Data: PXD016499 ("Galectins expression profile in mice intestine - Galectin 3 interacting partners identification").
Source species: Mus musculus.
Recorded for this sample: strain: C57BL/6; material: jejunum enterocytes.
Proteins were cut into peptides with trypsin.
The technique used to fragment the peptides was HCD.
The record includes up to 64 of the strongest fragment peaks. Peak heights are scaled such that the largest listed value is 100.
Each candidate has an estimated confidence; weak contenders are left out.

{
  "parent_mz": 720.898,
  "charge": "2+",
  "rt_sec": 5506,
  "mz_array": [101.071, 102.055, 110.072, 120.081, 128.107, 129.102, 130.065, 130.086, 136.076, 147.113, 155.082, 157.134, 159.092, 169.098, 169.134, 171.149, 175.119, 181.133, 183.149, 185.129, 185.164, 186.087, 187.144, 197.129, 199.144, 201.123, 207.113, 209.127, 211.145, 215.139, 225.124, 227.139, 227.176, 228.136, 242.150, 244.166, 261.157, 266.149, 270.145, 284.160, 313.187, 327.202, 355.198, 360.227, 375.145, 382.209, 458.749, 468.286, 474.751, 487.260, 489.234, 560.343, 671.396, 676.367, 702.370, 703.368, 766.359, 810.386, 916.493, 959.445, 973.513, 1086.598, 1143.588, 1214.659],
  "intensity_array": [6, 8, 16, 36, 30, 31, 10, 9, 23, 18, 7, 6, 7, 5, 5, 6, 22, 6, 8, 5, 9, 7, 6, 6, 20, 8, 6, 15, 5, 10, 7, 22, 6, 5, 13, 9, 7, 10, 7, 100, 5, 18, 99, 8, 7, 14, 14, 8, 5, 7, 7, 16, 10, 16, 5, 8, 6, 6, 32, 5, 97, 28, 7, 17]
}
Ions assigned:
y1 147.113
y3 360.227
y5 560.343
y8 916.493
y8++ 458.749
y9 973.513
y9++ 487.260
y10 1086.598
y12 1214.659
b2 227.139
b3 284.160
b4 355.198
b5 468.286
y1-H2O 129.102
y1-NH3 130.086
b2-H2O 209.127
b3-H2O 266.149
a1 128.107
a2 199.144
a4 327.202
internal GP 155.082
internal AI-CO 157.134
internal AI 185.129
internal SL 201.123
internal LN 228.136
internal GAI 242.150
internal AGAI 313.187
Sequence: [Acetyl]-IAGAIGPC[Carbamidomethyl]VSLNVK [0.85]; alternatively none of these [0.15]
Modified residues: acetylation on the N-terminus and carbamidomethylation on C8
Elemental formula: C63H109N17O19S
Calculated monoisotopic mass: 1439.7806 Da
Matched intensity: 65%
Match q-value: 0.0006
Protein's organism: Mus musculus
Observed mass: 1439.781 Da